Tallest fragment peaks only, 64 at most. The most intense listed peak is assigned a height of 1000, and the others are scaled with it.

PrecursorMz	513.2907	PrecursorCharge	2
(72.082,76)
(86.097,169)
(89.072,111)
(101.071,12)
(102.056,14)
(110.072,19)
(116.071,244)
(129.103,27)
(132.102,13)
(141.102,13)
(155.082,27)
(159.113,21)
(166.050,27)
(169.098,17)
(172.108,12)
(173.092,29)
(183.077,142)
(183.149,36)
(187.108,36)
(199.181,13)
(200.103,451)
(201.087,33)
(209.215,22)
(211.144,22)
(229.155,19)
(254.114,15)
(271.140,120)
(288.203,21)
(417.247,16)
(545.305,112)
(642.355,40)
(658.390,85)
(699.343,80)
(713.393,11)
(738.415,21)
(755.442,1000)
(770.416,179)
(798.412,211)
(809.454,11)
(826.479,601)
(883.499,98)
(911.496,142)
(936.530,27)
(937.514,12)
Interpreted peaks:
* 86.10 = Imm-L/I
* 101.07 = Imm-Q
* 102.06 = Imm-E
* 132.10 = y1
* 141.10 = AP-CO internal
* 169.10 = AP internal
* 172.11 = a2
* 183.08 = b2-NH3
* 183.15 = PI-CO internal
* 200.10 = b2
* 211.14 = PI internal
* 254.11 = b3-NH3
* 271.14 = b3
* 288.20 = y2
* 417.25 = y3
* 545.31 = y4
* 658.39 = y5
* 738.42 = y6-NH3
* 755.44 = y6
* 809.45 = y7-NH3
* 826.48 = y7
* 936.53 = y8-H2O
* 937.51 = y8-NH3
Suggested sequence: AQAPIQERL
Match probability: 99%
Other possibilities: none in contention
Modifications: none
Formula: C44H76N14O14
Intensity explained: 67%
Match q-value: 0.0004
Precursor neutral mass: 1024.567 Da
Order not shown by the fragments: A1-Q2

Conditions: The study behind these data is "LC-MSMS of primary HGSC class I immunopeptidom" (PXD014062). In terms of species, the sample is from Homo sapiens. Survey of the MHC class I immunopeptidome of primary high-grade serous ovarian cancer tumors to find tumor-specific antigens, including those from non-exonic and aberrantly expressed sequences. Each tumor was analysed separately, with some tumors injected twice; there are no treatment or control groups. The peptides were analyzed without enzymatic digestion. Mass spectrometer used: Q Exactive HF.